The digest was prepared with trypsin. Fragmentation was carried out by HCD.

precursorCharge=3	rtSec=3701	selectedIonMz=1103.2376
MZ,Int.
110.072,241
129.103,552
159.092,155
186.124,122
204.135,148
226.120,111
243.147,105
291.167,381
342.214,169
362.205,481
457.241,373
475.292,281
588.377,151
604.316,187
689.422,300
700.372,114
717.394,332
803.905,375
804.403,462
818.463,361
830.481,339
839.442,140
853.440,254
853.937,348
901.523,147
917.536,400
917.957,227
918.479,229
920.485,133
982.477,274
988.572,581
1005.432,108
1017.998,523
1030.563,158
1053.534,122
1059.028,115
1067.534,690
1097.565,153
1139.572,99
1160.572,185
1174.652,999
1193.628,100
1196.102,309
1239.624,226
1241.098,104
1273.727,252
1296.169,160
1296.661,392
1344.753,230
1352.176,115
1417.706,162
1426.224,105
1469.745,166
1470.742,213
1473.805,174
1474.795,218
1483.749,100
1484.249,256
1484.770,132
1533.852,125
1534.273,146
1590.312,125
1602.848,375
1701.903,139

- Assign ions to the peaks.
  immonium H at 110.07, y1-H2O at 129.10, immonium W at 159.09, y2-H2O at 186.12, y2 at 204.14, b2-NH3 at 226.12, b2 at 243.15, y3 at 291.17, b3 at 342.21, y4 at 362.21, b4 at 457.24, y5 at 475.29, y6 at 588.38, b5 at 604.32, y7 at 689.42, b6-NH3 at 700.37, b6 at 717.39, b13++ at 803.91, b13++ iso1 at 804.40, y8 at 818.46, b7 at 830.48, b14++ at 853.44, b14++ iso1 at 853.94, b8 at 901.52, y9 at 917.54, b15++ at 917.96, b16++ at 982.48, y10 at 988.57, b17++ at 1018.00, b9 at 1030.56, b18-NH3++ at 1059.03, b18++ at 1067.53, prec-NH3+++ at 1097.57, y20++ at 1139.57, b19++ at 1160.57, y11 at 1174.65, b10 at 1193.63, b20++ at 1196.10, y22++ at 1239.62, y12 at 1273.73, y23++ at 1296.17, y23++ iso1 at 1296.66, y13 at 1344.75, b23-NH3++ at 1352.18, y25-NH3++ at 1417.71, y25++ at 1426.22, b12 at 1469.75, b12 iso1 at 1470.74, y14 at 1473.81, y14 iso1 at 1474.80, y26++ at 1483.75, y26++ iso1 at 1484.25, y28++ at 1590.31, y15 at 1602.85, y16 at 1701.90

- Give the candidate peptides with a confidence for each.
  1. KNVDFLIAEYFEHVEEAVWAVETLIASGK [firm, 99%]

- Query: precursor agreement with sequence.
  The computed m/z is 1103.2344; the error is therefore +2.9 ppm.

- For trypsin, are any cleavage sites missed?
  The missed-cleavage count is 1, with no cut after K1.